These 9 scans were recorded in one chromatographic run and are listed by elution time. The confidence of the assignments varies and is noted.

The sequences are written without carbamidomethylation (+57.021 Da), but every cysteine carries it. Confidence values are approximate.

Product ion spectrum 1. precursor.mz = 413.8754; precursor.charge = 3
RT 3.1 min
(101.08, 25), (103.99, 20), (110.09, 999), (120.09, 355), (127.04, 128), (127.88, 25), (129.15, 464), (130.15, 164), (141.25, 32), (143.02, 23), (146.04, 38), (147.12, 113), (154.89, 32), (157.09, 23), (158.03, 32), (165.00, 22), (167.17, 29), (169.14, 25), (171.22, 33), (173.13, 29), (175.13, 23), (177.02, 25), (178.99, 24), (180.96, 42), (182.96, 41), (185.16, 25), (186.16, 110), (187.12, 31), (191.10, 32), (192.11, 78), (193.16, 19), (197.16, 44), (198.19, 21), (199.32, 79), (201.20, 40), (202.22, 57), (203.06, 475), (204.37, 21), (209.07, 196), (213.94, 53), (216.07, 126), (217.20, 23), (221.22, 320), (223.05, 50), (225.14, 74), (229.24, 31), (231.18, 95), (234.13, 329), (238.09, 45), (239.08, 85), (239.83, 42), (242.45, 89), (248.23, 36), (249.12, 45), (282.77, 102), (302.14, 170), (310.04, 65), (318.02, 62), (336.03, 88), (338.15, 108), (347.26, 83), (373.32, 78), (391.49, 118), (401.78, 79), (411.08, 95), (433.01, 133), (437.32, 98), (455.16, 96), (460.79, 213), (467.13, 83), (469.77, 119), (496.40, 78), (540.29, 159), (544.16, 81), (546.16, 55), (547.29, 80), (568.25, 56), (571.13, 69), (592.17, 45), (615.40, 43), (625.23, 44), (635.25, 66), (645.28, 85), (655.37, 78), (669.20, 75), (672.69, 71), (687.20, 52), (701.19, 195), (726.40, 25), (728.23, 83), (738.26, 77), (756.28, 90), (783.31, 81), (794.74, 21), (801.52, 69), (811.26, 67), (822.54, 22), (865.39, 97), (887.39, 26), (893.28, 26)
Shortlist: unknown

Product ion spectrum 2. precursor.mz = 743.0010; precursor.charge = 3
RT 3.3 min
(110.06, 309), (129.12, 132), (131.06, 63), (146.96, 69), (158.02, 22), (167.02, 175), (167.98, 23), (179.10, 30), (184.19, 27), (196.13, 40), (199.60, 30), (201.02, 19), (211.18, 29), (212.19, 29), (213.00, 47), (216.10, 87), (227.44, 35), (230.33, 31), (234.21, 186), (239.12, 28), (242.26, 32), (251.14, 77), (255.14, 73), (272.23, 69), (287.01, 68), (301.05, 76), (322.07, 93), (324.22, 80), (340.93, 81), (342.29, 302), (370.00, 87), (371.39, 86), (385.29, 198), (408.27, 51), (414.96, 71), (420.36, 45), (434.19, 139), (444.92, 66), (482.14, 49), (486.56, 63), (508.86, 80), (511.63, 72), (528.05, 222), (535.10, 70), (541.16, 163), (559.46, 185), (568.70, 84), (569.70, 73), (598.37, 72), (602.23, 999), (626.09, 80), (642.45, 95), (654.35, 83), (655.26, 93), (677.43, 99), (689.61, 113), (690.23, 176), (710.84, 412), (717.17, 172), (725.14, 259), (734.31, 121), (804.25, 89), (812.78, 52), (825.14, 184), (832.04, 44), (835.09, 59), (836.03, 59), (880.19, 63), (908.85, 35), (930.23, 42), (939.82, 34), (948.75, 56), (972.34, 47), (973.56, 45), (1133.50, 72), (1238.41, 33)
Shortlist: no peptide assigned

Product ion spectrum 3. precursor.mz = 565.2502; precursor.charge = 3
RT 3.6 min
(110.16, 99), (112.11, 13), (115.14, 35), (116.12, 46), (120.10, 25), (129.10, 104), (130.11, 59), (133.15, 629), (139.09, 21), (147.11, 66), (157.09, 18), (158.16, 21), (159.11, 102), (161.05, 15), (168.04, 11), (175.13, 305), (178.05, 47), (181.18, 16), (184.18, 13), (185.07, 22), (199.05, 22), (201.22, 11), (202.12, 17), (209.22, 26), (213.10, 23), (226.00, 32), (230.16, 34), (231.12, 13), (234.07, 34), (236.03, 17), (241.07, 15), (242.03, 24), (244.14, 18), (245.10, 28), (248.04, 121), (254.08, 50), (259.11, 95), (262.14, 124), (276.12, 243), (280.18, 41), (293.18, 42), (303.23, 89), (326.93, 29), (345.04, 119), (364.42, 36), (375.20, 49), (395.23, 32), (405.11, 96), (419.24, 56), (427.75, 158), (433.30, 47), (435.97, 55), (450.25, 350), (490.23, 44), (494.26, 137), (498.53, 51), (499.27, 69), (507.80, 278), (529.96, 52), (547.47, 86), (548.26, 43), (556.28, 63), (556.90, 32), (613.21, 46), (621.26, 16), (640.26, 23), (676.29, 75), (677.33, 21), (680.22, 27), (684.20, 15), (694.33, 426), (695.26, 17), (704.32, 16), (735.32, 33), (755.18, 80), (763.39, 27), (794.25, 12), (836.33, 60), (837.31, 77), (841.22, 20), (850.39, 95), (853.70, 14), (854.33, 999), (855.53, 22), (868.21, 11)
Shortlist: none found

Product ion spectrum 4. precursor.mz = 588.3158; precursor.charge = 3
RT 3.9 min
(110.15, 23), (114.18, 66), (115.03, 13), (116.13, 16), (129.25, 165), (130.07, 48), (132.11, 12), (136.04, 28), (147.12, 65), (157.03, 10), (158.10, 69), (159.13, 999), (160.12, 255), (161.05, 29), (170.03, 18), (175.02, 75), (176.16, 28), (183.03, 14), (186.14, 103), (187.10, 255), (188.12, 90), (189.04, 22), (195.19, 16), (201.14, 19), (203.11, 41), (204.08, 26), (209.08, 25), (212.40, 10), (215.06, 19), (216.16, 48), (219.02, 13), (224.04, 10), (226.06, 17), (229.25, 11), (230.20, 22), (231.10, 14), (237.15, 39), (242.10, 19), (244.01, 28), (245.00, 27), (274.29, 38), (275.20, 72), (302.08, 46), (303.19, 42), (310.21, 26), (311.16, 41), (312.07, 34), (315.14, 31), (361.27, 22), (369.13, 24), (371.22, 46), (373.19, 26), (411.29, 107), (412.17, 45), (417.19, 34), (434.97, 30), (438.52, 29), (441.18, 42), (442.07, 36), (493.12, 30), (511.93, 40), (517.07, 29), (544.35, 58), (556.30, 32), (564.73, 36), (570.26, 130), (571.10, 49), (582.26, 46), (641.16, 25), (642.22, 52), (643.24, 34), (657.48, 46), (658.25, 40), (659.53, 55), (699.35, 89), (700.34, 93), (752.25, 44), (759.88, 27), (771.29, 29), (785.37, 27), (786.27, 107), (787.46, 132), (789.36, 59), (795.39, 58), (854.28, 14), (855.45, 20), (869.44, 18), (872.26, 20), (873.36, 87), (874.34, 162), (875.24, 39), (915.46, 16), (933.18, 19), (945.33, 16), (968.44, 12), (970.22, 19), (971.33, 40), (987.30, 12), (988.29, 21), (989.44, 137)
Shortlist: unassigned

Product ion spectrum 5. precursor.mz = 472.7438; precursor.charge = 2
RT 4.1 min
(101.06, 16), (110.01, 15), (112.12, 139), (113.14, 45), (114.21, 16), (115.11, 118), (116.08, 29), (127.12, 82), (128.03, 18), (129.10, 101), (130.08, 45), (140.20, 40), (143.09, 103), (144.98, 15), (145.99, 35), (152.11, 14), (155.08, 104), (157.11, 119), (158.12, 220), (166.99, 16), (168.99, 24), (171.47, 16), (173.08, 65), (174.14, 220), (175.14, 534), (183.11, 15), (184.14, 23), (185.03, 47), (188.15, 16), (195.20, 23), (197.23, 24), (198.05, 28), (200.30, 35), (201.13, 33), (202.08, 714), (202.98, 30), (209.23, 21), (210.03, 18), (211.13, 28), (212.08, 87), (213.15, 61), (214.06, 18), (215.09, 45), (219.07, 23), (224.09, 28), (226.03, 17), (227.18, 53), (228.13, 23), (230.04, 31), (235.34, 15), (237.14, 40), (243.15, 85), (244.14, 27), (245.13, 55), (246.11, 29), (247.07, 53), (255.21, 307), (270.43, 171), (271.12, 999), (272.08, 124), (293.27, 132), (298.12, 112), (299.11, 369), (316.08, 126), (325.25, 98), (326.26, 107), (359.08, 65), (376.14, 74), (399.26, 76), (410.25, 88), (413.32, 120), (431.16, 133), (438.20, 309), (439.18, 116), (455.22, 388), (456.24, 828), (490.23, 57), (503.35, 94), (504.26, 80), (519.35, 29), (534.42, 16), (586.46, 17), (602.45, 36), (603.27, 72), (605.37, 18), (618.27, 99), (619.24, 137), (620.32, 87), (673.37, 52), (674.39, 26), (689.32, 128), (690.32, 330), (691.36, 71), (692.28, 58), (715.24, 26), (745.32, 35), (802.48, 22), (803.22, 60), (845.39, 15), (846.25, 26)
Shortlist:
* KAAEGESPR, 0.40
Interpreted peaks: y1 +R at 175.14, y3 +SP at 359.08, y7 at 745.32, b3 +KAA at 271.12, b7 at 673.37, y1-18 at 157.11, y1-17 at 158.12, a3 at 243.15

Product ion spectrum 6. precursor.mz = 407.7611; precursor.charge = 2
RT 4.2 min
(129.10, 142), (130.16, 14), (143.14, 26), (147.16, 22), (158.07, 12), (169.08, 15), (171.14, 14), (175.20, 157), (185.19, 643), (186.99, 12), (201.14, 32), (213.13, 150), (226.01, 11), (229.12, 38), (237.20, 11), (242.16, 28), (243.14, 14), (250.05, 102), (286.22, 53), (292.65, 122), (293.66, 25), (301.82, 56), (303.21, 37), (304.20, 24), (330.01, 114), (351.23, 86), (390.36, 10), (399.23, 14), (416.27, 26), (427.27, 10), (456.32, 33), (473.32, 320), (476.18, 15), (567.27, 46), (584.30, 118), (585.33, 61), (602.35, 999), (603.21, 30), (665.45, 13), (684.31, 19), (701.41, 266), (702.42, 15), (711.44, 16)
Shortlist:
* LVEGLKR, 0.45
* LVEGIKR, 0.45
The sequence fits with Ile and with Leu.
Interpreted peaks under the best match: y1 +R at 175.20, y2 +K at 303.21, y3 +L at 416.27, y4 +G at 473.32, y5 +E at 602.35, y5^2 at 301.82, y6 +V at 701.41, y6^2 at 351.23, b2 +LV at 213.13, y2-17 at 286.22, y4-17 at 456.32, y5-18 at 584.30, y5-18^2 at 292.65, a2 at 185.19, y5 M+1 at 603.21, y6 M+1 at 702.42

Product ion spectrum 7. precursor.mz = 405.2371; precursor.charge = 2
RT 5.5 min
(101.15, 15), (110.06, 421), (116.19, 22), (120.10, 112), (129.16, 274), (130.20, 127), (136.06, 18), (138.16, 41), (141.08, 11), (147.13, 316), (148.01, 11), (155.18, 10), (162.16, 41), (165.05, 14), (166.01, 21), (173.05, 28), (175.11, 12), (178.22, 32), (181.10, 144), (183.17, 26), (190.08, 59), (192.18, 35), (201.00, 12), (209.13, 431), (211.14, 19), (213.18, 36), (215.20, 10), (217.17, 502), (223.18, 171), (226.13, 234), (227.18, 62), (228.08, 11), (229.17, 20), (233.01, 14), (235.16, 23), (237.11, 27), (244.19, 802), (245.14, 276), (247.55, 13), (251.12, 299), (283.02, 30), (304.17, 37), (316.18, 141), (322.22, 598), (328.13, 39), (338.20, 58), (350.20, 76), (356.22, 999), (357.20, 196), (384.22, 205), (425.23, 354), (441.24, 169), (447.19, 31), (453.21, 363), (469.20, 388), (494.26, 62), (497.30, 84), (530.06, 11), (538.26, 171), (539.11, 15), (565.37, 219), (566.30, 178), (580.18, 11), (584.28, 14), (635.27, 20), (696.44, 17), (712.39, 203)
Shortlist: not identified

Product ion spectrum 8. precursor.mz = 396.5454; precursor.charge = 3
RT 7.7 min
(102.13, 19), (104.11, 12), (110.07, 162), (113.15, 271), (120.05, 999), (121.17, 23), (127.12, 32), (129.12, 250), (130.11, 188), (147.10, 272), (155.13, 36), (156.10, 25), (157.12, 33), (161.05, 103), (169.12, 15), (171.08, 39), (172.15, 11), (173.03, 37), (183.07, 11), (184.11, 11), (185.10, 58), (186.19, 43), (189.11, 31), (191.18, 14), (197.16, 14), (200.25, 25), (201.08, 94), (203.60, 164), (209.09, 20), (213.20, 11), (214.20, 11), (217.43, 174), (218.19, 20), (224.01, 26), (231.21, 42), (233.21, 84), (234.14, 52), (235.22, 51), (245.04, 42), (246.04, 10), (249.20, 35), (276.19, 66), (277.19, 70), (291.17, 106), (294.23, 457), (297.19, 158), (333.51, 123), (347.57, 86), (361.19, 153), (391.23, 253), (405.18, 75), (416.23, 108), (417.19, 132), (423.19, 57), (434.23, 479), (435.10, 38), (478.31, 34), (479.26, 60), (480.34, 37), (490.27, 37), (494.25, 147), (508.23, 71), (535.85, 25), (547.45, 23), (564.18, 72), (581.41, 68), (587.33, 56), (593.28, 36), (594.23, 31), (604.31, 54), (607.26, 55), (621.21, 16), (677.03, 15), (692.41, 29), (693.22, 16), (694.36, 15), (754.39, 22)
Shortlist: no confident match

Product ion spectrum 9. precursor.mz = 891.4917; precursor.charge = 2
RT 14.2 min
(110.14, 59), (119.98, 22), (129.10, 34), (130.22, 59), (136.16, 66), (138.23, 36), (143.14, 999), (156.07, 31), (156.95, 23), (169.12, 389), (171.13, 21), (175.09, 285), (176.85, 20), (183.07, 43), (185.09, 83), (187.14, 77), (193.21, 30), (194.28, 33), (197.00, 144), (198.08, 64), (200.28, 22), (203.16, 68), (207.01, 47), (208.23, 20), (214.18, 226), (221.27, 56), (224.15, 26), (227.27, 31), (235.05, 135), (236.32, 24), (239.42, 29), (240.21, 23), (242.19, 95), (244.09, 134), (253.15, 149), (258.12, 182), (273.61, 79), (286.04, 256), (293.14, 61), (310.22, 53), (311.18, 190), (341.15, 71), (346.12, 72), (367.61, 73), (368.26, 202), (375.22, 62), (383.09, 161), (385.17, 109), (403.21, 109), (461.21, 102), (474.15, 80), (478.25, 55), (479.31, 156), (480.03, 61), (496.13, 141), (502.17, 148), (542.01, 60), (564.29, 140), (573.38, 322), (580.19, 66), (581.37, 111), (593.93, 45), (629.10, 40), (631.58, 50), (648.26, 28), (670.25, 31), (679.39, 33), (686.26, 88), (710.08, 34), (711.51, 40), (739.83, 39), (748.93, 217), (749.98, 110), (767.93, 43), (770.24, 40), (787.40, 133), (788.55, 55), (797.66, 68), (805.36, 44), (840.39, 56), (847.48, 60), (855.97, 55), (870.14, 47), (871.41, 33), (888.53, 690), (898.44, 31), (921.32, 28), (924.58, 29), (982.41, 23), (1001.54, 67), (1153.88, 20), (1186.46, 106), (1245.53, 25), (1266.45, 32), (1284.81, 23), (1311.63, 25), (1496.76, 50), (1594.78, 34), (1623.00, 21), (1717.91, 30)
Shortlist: unidentified

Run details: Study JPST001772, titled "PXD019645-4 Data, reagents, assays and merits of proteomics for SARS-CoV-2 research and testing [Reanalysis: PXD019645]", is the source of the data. The peptides result from digestion with trypsin. Data acquired on Orbitrap Fusion Lumos. Expect fragment mass errors of up to 0.5 m/z.